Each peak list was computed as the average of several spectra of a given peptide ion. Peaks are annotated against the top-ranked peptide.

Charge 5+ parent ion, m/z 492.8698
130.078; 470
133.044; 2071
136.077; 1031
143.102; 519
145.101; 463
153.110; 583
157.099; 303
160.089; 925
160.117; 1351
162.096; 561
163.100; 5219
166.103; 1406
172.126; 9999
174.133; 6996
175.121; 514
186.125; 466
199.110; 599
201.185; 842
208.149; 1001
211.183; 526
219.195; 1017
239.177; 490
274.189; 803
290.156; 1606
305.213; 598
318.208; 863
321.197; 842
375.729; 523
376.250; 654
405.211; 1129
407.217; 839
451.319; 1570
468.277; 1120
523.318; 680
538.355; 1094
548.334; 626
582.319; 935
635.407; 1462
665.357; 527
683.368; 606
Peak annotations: 451.319 [y1 +K[+304.2054]], 538.355 [y2 +S], 635.407 [y3 +P], 318.208 [y3++], 468.277 [b1 +[+304.2054]-Y], 582.319 [b2 +N], 683.368 [b3 +T], 665.357 [b3-H2O], 133.044 [C(cam) immonium], 136.077 [Y immonium], 305.213 [cleaved tag]
Match: [+304.2054]-YNTLGGVC[+57.0215]LNVGC[+57.0215]IPSK[+304.2054]
Confidence in the match: 0.90
Chemical formula: C93[13C]14H178N28[15N]2O31S2
Bonds covered: 6 of 16
From protein: Dihydrolipoyl dehydrogenase (lpdA, P0A9P0)
Residues: 38-54
Species: Escherichia coli

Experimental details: Organism: Escherichia coli. Dissociation method: HCD.